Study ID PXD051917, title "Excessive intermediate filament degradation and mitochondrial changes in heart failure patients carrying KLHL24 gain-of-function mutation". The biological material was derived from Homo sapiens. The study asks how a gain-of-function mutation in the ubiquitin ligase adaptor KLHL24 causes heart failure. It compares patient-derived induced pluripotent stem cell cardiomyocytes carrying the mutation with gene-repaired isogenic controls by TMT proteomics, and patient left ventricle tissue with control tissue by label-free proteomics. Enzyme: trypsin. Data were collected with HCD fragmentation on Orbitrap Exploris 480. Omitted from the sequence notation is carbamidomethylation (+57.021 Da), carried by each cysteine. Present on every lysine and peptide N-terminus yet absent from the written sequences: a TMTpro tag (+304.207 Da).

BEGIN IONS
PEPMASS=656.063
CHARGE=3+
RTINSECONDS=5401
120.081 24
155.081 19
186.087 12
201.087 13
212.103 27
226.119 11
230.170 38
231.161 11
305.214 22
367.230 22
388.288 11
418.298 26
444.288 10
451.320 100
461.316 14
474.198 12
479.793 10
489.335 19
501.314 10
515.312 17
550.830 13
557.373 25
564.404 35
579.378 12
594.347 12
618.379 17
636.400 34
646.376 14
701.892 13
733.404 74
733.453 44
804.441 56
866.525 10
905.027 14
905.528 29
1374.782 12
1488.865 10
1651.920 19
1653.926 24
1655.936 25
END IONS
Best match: RIPWTAASSQLK [high, 99%]
Modifications: only the fixed ones
Elemental formula: C77[13C]14H150N20[15N]4O23
Matched intensity: 32%
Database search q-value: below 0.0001
Protein: SRA stem-loop-interacting RNA-binding protein, mitochondrial (SLIRP, Q9GZT3)
Protein's organism: Homo sapiens
Order not shown by the fragments: I2-T5, S9-Q10
Fragment ions: b1(2+) at 231.161, intact tag at 305.214, y1 at 451.320, b1 at 461.316, b5(2+) at 479.793, b6(2+) at 515.312, b7(2+) at 550.830, b2-17 at 557.373, y2 at 564.404, b8(2+) at 594.347, b10(2+) at 701.892, y5 at 866.525, y10-18 at 1374.782
Further peaks fit a co-eluting peptide: LAEDAPNFDGPAAEGQPGQK [z=4] - b2 at 489.335, y2 at 579.378, b3 at 618.379, y3 at 636.400, b4 at 733.404, y4 at 733.453, b5 at 804.441